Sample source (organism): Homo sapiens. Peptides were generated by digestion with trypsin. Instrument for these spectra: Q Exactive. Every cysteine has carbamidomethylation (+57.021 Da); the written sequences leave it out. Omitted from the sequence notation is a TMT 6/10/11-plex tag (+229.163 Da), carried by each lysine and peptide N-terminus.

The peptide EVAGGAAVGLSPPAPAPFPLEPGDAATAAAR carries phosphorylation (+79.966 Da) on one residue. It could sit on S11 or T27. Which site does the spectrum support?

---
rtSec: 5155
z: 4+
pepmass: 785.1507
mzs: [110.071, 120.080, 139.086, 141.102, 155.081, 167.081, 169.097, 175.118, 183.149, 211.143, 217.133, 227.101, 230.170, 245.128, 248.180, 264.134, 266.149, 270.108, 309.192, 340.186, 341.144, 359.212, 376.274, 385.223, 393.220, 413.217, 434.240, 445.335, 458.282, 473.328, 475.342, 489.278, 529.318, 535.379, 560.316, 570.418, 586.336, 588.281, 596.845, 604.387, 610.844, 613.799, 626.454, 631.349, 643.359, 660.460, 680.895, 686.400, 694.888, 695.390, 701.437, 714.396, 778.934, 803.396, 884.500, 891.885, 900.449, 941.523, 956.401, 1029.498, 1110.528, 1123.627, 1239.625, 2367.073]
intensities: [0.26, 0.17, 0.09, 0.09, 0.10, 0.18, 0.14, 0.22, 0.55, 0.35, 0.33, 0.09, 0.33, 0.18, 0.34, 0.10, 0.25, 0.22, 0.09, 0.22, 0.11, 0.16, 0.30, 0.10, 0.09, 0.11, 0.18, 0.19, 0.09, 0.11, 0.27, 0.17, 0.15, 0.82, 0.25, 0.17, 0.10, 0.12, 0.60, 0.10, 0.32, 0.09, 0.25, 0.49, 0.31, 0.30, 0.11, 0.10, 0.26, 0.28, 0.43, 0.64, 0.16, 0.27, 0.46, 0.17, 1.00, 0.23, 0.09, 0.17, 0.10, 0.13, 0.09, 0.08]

site: S11 | peptide: EVAGGAAVGLS(ph)PPAPAPFPLEPGDAATAAAR. A fit to y_7 at 631.349, y_9 at 803.396 and y_10 at 900.449 is obtained with S11 and not with T27.

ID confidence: high
Peak identities: 175.12: y_1 | 489.28: y_5 | 560.32: y_6 | 631.35: y_7 | 803.40: y_9 | 900.45: y_10 | 1029.50: y_11 | 1239.63: y_13 | 359.21: b_1 | 458.28: b_2 | 529.32: b_3 | 586.34: b_4 | 643.36: b_5 | 714.40: b_6 | 884.50: b_8 | 941.52: b_9 | 1123.63: b_11-H3PO4 | 686.40: a_6 | 266.15: int(PPA) | 270.11: int(PGD) | 340.19: int(PLE) | 341.14: int(PGDA) | 413.22: int(PAPF) | 434.24: int(PPAPA) | 120.08: immonium F | 230.17: whole tag